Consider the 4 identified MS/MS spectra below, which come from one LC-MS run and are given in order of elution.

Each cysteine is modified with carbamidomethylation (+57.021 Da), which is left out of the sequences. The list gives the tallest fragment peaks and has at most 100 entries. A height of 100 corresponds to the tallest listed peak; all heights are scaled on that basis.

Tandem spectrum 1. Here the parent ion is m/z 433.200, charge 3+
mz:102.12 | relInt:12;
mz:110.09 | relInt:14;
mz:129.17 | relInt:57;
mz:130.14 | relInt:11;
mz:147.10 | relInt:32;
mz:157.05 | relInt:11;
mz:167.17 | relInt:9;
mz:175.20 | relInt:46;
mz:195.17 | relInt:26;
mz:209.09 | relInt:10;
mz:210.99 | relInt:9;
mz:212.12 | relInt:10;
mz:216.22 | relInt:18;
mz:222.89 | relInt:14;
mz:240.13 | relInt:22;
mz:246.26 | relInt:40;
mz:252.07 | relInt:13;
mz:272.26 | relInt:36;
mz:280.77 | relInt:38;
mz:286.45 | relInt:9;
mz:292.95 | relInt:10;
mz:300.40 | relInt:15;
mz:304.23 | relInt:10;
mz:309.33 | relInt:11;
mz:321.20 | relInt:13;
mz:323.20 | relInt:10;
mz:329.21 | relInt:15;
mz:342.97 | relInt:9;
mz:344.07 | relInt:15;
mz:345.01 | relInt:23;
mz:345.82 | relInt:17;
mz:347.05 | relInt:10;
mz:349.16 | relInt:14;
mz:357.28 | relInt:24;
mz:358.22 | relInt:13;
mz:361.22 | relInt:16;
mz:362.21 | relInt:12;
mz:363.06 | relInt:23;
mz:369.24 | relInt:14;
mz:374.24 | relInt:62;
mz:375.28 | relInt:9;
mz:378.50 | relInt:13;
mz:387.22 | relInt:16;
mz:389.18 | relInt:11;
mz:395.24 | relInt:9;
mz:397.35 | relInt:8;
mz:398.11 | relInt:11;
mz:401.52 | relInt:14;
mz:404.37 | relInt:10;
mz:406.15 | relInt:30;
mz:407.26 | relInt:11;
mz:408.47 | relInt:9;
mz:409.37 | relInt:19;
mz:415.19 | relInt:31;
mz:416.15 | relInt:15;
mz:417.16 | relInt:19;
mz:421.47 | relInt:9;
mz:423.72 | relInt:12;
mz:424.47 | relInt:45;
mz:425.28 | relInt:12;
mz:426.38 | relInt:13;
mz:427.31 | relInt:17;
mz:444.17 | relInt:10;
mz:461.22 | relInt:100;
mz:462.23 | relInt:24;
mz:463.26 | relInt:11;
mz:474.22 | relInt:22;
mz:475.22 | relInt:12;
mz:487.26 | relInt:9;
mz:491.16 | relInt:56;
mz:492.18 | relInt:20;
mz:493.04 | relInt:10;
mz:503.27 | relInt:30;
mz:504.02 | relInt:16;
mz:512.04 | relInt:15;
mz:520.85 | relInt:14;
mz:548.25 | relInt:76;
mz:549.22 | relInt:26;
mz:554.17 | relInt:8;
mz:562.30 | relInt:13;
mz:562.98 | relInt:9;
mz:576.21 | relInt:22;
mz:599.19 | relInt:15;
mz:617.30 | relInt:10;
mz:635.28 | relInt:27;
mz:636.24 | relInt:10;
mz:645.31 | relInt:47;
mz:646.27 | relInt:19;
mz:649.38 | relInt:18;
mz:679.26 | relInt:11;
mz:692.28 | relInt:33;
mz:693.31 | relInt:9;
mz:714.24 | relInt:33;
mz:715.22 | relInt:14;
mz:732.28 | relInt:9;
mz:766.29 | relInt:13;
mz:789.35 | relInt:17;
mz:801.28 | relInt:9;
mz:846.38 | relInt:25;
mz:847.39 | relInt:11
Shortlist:
1) EQGHGPGSSSQAR (confidence 99%)
Formula: C50H80N20O21; Calculated monoisotopic mass: 1296.5807 Da; Taxon: Mus musculus
Identified fragments: 175.20 [y1+], 246.26 [y2+], 374.24 [y3+], 461.22 [y4+], 548.25 [y5+], 635.28 [y6+], 692.28 [y7+], 789.35 [y8+], 395.24 [y8++], 846.38 [y9+], 423.72 [y9++], 520.85 [y11++], 562.30 [b12++], 157.05 [y1-H2O+], 444.17 [y4-NH3+], 491.16 [b5-H2O+], 110.09 [immonium H], 375.28 [y3+ isotope], 462.23 [y4+ isotope], 549.22 [y5+ isotope], 636.24 [y6+ isotope], 693.31 [y7+ isotope], 847.39 [y9+ isotope]

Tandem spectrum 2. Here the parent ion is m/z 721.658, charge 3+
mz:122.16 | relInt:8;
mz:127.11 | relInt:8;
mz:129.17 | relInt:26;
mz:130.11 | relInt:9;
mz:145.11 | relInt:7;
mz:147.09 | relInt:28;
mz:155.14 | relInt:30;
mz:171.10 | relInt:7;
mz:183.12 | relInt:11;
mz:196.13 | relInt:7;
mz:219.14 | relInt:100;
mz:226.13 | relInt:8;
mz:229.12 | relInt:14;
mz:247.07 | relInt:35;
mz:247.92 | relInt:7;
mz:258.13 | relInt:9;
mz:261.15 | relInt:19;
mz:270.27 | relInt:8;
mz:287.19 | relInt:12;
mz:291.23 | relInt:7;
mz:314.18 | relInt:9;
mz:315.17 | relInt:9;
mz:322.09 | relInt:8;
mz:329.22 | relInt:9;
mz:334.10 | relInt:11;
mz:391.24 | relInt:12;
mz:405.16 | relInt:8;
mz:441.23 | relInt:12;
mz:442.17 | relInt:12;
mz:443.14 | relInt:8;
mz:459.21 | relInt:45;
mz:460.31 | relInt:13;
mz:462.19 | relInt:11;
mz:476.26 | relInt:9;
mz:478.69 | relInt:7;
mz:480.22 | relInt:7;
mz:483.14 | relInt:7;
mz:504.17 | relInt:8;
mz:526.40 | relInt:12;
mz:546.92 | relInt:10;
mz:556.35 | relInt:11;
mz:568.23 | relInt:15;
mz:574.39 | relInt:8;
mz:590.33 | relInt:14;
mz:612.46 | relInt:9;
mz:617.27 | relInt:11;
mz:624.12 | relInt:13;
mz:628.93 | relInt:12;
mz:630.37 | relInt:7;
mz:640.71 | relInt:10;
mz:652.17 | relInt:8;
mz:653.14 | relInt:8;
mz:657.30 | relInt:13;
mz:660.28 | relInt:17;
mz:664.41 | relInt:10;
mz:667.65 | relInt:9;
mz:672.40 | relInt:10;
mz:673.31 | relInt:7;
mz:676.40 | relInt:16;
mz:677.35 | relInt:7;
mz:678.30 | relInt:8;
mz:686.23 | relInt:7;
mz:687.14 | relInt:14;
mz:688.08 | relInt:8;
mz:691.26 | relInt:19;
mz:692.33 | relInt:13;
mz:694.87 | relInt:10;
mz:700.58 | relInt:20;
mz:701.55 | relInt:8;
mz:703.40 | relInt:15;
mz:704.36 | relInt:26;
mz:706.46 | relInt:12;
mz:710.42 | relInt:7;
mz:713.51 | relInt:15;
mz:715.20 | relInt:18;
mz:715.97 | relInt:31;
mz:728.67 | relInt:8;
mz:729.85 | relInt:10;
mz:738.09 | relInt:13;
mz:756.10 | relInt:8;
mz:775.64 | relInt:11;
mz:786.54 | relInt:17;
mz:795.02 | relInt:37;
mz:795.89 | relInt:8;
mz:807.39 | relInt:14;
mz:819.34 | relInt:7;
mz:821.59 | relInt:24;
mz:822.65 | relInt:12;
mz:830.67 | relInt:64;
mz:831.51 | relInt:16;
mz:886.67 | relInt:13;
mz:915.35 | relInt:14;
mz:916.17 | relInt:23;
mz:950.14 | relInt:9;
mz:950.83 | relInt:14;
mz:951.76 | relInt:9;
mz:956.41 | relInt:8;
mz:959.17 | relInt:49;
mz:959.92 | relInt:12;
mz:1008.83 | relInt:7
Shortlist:
1) M(+15.99)VSGLANTADACHQTMPTNK (confidence 99%)
Formula: C86H143N27O32S3; Calculated monoisotopic mass: 2161.9555 Da; Taxon: Mus musculus
Identified fragments: 147.09 [y1+], 261.15 [y2+], 459.21 [y4+], 590.33 [y5+], 691.26 [y6+], 819.34 [y7+], 956.41 [y8+], 478.69 [y8++], 738.09 [y13++], 795.02 [y14++], 830.67 [y15++], 915.35 [y17++], 959.17 [y18++], 247.07 [b2+], 334.10 [b3+], 504.17 [b5+], 441.23 [y4-H2O+], 229.12 [b2-H2O+], 219.14 [a2+], 476.26 [a5+], 715.97 [prec-H2O+++], 460.31 [y4+ isotope]

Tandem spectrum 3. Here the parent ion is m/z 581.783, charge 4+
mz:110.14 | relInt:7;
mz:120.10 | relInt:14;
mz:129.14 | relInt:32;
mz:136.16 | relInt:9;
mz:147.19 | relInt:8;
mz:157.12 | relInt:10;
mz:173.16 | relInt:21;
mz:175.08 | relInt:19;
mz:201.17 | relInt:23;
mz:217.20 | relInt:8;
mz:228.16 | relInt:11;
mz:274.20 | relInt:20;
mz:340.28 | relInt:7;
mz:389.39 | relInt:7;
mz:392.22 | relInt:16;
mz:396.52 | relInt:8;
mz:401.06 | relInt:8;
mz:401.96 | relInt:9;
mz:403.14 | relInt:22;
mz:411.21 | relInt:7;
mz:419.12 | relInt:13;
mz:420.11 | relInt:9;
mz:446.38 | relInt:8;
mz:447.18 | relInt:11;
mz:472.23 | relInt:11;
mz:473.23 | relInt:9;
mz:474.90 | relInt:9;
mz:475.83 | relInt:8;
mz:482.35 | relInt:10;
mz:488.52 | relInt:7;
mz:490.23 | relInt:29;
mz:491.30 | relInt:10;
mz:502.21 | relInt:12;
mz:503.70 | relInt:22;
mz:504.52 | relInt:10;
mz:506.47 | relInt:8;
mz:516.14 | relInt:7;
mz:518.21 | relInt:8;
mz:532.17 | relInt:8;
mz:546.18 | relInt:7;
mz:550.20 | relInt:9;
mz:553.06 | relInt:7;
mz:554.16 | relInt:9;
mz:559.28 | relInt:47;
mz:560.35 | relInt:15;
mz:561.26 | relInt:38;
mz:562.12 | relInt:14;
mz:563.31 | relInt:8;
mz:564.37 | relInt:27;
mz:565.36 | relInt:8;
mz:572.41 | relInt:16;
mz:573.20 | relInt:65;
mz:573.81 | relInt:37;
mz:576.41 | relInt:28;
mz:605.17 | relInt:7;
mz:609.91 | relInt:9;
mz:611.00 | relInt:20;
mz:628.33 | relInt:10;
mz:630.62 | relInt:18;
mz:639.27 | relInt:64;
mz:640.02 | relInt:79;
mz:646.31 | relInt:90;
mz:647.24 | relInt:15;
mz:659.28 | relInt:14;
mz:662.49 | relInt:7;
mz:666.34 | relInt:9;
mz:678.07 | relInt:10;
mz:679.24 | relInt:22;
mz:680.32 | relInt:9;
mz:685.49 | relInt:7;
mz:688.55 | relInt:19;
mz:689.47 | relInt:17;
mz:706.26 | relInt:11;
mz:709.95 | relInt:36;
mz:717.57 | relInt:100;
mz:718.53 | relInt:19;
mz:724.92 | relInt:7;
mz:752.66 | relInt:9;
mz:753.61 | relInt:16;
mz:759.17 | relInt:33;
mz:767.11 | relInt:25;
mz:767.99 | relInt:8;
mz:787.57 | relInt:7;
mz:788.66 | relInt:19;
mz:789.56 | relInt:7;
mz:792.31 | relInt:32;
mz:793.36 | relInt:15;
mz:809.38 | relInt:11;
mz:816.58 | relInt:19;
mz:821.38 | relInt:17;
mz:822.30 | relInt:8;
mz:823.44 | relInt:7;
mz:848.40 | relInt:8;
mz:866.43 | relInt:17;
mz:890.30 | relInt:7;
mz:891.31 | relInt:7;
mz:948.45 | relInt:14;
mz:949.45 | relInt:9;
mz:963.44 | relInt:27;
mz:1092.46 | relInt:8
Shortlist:
1) NKCEFLVGVGVDGKDNTVGCR (confidence 99%)
Formula: C96H158N30O33S2; Calculated monoisotopic mass: 2323.1049 Da; Taxon: Mus musculus
Identified fragments: 175.08 [y1+], 392.22 [y3+], 706.26 [y6+], 821.38 [y7+], 411.21 [y7++], 561.26 [y10++], 611.00 [y11++], 639.27 [y12++], 767.11 [y15++], 403.14 [b3+], 532.17 [b4+], 679.24 [b5+], 340.28 [b5++], 792.31 [b6+], 891.31 [b7+], 446.38 [b7++], 948.45 [b8+], 474.90 [b8++], 752.66 [b14++], 157.12 [y1-H2O+], 717.57 [y14++ or b20+++], 120.10 [immonium F], 680.32 [b5+ isotope], 793.36 [b6+ isotope], 822.30 [y7+ isotope]

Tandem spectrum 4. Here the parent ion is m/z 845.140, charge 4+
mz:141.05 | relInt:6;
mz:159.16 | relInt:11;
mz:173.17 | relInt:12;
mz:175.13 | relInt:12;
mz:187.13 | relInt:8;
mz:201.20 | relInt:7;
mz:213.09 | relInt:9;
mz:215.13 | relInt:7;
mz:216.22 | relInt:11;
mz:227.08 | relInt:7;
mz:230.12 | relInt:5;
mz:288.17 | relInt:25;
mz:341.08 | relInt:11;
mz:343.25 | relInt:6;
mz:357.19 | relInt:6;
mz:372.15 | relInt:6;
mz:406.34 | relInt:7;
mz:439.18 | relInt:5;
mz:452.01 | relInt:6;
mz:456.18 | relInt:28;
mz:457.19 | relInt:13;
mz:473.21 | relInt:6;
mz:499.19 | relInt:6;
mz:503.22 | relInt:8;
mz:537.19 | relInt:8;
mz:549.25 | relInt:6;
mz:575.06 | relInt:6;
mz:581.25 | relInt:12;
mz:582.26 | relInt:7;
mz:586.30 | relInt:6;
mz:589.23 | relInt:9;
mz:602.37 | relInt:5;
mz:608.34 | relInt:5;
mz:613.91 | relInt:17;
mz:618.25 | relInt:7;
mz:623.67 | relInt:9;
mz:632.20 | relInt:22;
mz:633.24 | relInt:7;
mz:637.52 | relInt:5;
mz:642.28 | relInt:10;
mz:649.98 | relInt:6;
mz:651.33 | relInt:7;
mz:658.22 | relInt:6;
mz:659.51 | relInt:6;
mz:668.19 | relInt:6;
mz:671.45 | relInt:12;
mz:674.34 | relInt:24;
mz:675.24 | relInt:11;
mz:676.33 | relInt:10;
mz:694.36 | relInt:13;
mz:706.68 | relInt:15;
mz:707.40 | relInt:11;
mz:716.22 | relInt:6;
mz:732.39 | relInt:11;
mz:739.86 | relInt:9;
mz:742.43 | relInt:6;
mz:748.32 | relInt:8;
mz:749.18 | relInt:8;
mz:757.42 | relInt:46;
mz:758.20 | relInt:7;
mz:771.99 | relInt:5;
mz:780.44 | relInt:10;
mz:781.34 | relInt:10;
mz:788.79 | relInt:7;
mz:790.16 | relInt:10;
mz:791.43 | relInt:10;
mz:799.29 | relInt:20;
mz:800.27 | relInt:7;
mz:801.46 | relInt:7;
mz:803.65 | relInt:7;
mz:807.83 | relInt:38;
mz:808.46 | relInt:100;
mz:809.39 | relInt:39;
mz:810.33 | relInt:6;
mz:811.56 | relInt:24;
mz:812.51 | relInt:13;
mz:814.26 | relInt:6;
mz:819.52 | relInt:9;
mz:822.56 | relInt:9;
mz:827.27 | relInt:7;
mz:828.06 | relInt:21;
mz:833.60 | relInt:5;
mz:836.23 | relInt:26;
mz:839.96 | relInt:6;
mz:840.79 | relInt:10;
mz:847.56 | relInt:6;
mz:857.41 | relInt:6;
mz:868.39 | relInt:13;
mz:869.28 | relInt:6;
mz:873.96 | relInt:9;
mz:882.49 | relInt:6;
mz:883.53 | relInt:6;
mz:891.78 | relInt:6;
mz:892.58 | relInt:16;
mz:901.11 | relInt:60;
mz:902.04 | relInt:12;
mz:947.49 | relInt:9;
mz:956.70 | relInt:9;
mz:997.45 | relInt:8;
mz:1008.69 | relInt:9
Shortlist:
1) SLAAHTLNPDQDVSQWTTADNDEGHGSNQLR (confidence 99%)
Formula: C139H213N45O54; Calculated monoisotopic mass: 3376.5305 Da; Taxon: Mus musculus
Identified fragments: 175.13 [y1+], 288.17 [y2+], 674.34 [y6+], 868.39 [y8+], 997.45 [y9+], 613.91 [y11++], 671.45 [y12++], 757.42 [y14++], 807.83 [y15++], 901.11 [y16++], 1008.69 [y18++], 201.20 [b2+], 343.25 [b4+], 581.25 [b6+], 694.36 [b7+], 808.46 [b8+], 632.20 [b12++], 882.49 [b16++], 791.43 [b8-NH3+], 173.17 [a2+], 780.44 [a8+ or b15-H2O++], 840.79 [prec-H2O++++], 159.16 [immonium W], 675.24 [y6+ isotope], 809.39 [b8+ isotope], 869.28 [y8+ isotope]

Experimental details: Species sampled: Mus musculus. The study asks how the piRNA-guided protein MIWI2 directs de novo DNA methylation of young transposable elements in male foetal germ cells. Anti-HA affinity purifications from foetal testes of mice carrying HA-tagged SPOCD1 were compared with the same purification from wild-type testes to find SPOCD1-associated proteins, with lysates treated with benzonase. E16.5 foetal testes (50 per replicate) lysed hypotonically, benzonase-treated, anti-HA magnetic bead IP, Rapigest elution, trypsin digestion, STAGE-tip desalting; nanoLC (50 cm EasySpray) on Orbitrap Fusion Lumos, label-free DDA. Sample conditions: material: foetal testis; time: embryonic day 16.5; genotype: wild type; treatment: benzonase; extract: anti-HA immunoprecipitation. Protease: trypsin. Instrument = Orbitrap Fusion Lumos; fragmentation = HCD. Expect fragment mass errors of up to 0.5 m/z.